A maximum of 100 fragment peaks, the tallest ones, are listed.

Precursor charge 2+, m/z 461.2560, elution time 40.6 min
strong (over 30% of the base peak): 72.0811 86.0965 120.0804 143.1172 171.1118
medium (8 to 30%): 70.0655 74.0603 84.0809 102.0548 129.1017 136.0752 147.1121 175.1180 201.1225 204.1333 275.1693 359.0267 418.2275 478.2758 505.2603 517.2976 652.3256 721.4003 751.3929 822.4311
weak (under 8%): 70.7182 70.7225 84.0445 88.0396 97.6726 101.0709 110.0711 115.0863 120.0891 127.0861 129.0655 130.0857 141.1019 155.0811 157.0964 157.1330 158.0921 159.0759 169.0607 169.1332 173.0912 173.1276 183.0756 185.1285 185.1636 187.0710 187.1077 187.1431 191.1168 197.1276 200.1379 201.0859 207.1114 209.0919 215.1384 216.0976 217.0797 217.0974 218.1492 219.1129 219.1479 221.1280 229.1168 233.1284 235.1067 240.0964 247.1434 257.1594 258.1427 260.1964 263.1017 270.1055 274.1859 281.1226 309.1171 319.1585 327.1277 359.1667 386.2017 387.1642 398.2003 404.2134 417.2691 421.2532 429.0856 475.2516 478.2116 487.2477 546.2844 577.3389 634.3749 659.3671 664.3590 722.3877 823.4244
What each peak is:
72.0811 → immonium V
74.0603 → immonium T
84.0809 → immonium K-NH3
101.0709 → int GA-CO
120.0804 → immonium F
129.0655 → int GA
129.1017 → y1-H2O
130.0857 → y1-NH3
143.1172 → a2
147.1121 → y1
159.0759 → int Q[Deamidated]G-CO
171.1118 → b2
187.0710 → int Q[Deamidated]G
200.1379 → y2-H2O
201.1225 → y2-NH3
218.1492 → y2
219.1479 → int VF-CO
247.1434 → int VF
257.1594 → y3-H2O
258.1427 → y3-NH3
275.1693 → y3
386.2017 → y4-H2O
404.2134 → y4
487.2477 → y5-H2O
505.2603 → y5
652.3256 → y6
751.3929 → y7
822.4311 → y8
Putative IDs:
1) VAVFTQ[Deamidated]GAK | 0.99
Precursor error: +0.8 ppm; Bonds covered: 8 of 8; Measured neutral mass: 920.497 Da; Order not fixed by the main ion series: none

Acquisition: Protein cleavage by trypsin. Acquired on Q Exactive Plus with HCD.